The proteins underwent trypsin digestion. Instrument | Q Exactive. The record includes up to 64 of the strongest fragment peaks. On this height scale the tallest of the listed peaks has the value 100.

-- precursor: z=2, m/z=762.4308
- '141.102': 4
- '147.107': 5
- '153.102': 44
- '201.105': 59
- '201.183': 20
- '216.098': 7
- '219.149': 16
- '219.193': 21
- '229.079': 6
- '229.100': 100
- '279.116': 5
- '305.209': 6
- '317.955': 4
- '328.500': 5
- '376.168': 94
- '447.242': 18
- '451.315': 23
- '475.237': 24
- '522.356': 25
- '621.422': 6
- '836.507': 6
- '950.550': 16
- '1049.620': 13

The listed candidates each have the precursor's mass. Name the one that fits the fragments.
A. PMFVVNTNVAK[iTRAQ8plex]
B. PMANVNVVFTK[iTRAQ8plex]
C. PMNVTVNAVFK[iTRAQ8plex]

A, peptide PMFVVNTNVAK[iTRAQ8plex].

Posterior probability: 0.99
Assigned peaks:
229.100 b2
376.168 b3
201.105 a2
522.356 y2
475.237 b4
451.315 y1
447.242 a4
950.550 y6
1049.620 y7
216.098 int(NT)
836.507 y5
621.422 y3
305.209 whole tag
279.116 int(MF)